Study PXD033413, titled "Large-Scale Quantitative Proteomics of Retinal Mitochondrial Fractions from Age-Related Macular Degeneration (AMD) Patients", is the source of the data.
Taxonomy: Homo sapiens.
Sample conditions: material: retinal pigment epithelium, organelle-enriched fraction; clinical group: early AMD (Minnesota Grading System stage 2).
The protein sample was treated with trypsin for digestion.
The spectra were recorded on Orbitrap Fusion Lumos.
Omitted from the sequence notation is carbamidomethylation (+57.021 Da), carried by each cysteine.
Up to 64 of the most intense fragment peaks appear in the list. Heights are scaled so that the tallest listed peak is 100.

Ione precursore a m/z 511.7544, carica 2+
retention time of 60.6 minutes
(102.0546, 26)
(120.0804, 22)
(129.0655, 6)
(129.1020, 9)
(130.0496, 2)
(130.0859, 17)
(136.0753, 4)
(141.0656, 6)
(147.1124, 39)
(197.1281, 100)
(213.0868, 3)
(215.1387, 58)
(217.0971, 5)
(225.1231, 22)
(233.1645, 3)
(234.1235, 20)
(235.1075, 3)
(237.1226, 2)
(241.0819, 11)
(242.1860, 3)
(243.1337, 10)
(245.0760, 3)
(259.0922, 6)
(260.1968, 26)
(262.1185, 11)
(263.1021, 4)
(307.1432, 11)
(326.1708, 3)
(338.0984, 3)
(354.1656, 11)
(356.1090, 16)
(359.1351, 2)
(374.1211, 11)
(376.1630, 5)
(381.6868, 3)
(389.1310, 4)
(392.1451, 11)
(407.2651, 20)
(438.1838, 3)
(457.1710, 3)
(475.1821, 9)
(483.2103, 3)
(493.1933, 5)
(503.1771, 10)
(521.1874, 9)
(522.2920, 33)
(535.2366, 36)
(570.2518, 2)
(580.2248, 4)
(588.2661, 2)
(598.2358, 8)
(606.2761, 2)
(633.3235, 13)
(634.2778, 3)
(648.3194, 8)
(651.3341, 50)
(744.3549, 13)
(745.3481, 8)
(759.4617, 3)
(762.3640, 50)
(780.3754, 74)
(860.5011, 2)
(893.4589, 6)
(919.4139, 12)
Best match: ELEEDFIK 0.99
PTMs: none | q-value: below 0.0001 | Source protein: Coactosin-like protein (COTL1, Q14019) | Protein positions: 119-126 | Observed mass: 1021.494 Da | Order taken from the database: none
Peak labels: a1 = 102.0546; Imm-F = 120.0804; y1-H2O = 129.1020; y1-NH3 = 130.0859; y1 = 147.1124; a2 = 215.1387; b2-H2O = 225.1231; internal-DF-CO = 235.1075; internal-EE-H2O = 241.0819; y2-H2O = 242.1860; b2 = 243.1337; internal-ED = 245.0760; internal-EE = 259.0922; y2 = 260.1968; internal-DF = 263.1021; y5^2 = 326.1708; b3-H2O = 354.1656; internal-EED-H2O = 356.1090; internal-EED = 374.1211; y6-H2O^2 = 381.6868; internal-EDF = 392.1451; y3 = 407.2651; b4-H2O = 483.2103; internal-EEDF = 521.1874; y4 = 522.2920; b5-H2O = 598.2358; y5-H2O = 633.3235; y5 = 651.3341; y6-H2O = 762.3640; y6 = 780.3754; y7 = 893.4589
Probably mixed in: NFNLPMCK (2+, m/z 512.24): b2 = 262.1185; y2 = 307.1432; b3 = 376.1630; y3 = 438.1838; y4 = 535.2366; y5 = 648.3194